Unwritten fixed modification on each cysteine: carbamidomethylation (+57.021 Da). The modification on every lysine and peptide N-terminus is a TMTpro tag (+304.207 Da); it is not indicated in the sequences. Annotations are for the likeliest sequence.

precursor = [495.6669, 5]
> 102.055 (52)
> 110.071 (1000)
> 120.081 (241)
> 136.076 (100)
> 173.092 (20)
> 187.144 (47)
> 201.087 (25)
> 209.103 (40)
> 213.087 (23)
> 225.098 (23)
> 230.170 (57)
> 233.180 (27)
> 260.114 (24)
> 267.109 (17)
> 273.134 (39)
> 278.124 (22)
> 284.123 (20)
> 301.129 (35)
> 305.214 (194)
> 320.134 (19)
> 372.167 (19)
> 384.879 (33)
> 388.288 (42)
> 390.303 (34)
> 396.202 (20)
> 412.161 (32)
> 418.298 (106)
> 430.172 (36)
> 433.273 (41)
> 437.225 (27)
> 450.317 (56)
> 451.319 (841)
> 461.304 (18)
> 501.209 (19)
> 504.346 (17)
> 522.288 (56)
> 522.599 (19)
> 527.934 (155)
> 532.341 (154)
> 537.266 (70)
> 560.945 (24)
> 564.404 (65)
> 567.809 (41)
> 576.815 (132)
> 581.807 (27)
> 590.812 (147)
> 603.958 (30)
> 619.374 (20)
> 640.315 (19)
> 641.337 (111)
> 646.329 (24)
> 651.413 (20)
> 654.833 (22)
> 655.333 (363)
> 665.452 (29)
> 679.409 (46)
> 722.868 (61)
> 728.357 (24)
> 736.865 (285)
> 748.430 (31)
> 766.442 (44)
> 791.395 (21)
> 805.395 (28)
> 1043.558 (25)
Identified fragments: 451.32 = y1 +K; 564.40 = y2 +I; 665.45 = y3 +T; 433.27 = y5++ +AE; 418.30 = b1 +L; 532.34 = b2 +N; 679.41 = b3 +F; 766.44 = b4 +S; 1043.56 = b7 +HGT(-18.01); 522.29 = b7++; 590.81 = b8++ +H; 655.33 = b9++ +E; 437.23 = b9+++; 736.87 = b10++ +Y; 805.40 = b11++ +H; 537.27 = b11+++; 560.95 = b12+++ +A; 603.96 = b13+++ +E; 748.43 = b4-H2O; 581.81 = b8-H2O++; 646.33 = b9-H2O++; 728.36 = b10-NH3++; 390.30 = a1; 504.35 = a2; 651.41 = a3; 173.09 = int AE-CO; 201.09 = int AE; 209.10 = int HA; 225.10 = int SH; 260.11 = int HGT(-18.01)-H2O; 267.11 = int HE; 273.13 = int YH-CO; 278.12 = int HGT(-18.01); 301.13 = int YH; 372.17 = int FSH; 412.16 = int HEY-H2O; 430.17 = int HEY; 501.21 = int EYHA; 102.06 = E immonium; 110.07 = H immonium; 120.08 = F immonium; 136.08 = Y immonium; 305.21 = cleaved tag
Sequence: LNFSHGT(-18.01)HEYHAETIK
Match confidence: very likely
Chemical formula: C100[13C]14H170N26[15N]4O31
Cleavages seen: 13 of 15
Precursor neutral mass: 2473.298 Da

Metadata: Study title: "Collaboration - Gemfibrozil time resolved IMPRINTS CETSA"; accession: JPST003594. Material from Homo sapiens was analysed. Sample details: strain: PC3; fraction: 12. The protease used was trypsin. Recorded with HCD fragmentation (instrument: Q Exactive).